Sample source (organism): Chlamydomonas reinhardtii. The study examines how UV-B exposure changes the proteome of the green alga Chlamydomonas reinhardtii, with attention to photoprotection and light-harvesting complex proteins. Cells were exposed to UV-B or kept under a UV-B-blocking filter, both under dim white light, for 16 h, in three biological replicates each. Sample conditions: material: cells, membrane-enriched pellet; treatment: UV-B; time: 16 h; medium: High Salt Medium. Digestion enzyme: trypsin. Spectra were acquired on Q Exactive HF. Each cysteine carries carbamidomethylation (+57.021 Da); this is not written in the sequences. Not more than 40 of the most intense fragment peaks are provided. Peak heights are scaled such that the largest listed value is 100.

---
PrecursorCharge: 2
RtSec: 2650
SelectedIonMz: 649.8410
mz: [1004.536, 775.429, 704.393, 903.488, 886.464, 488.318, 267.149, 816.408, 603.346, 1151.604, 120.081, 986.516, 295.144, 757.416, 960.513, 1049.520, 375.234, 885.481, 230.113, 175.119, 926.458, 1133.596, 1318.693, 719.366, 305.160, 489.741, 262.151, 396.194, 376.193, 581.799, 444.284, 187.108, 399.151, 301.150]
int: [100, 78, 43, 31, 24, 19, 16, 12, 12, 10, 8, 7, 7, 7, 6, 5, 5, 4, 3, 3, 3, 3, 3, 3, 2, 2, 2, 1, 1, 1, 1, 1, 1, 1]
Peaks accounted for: y1+ +R (175.119); y2+ +S (262.151); y3+ +I (375.234); y4+ +I (488.318); y5+ +D (603.346); y6+ +T (704.393); y7+ +A (775.429); y8+ +Q (903.488); y9+ +T (1004.536); y10+ +F (1151.604); b2+ +FF (295.144); b3+ +T (396.194); y7-H2O+ (757.416); y8-H2O+ (885.481); y8-NH3+ (886.464); y10-H2O+ (1133.596); a2+ (267.149); internal TQ (230.113); internal TQA (301.150); immonium F (120.081)
Peptide matches: {"FFTQATDIISR": "99%"}
Error: +0.6 ppm | Protein match: Photosystem I reaction center subunit VI, chloroplastic (PSAH, P13352) | Position in protein: 69-79 | Taxon: Chlamydomonas reinhardtii | Order not fixed by the main ion series: none